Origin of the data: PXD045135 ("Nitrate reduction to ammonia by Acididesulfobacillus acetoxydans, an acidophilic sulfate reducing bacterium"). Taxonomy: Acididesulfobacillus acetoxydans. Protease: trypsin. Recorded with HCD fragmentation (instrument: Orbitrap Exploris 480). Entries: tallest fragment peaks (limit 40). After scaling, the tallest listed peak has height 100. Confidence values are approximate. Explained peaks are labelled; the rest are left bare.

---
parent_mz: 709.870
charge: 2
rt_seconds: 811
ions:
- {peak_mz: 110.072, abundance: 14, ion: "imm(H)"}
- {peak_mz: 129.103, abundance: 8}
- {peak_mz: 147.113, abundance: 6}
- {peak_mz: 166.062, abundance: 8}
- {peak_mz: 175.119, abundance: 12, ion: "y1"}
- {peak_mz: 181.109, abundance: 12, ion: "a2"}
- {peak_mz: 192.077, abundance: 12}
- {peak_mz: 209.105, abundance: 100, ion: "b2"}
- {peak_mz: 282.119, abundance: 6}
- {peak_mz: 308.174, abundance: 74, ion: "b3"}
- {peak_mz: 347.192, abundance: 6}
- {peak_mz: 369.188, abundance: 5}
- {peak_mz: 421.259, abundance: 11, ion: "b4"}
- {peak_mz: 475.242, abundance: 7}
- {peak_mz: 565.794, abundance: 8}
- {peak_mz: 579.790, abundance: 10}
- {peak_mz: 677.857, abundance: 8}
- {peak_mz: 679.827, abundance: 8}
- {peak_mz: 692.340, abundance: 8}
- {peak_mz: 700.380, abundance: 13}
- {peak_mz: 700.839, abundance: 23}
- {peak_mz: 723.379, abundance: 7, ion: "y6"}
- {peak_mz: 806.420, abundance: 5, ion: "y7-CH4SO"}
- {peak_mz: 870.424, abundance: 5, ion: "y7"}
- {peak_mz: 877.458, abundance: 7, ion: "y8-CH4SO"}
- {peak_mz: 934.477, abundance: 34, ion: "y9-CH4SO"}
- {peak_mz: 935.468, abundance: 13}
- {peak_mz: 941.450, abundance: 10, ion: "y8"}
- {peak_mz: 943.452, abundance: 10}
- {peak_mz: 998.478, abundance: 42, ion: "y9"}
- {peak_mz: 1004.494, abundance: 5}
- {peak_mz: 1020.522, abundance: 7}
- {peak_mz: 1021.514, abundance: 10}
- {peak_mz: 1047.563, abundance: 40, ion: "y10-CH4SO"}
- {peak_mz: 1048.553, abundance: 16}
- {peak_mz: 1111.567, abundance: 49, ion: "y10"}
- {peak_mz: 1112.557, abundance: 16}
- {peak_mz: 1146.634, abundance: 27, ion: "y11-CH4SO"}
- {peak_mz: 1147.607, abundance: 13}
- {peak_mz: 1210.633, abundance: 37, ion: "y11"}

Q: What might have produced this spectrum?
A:
1. AHVLGAM(ox)YQSGLR (confidence 0.99)

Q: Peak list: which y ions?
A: y1, y6, y7, y8, y9, y10 and y11.

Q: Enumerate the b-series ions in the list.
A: b2, b3 and b4.

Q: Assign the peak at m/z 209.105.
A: The peak at m/z 209.105 is b2: the first 2 residues (AH), charge 1+.

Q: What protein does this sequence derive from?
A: Activator of (R)-2-hydroxyglutaryl-CoA dehydratase (DEACI_0126, A0A8S0X2U2), residues 158 to 170.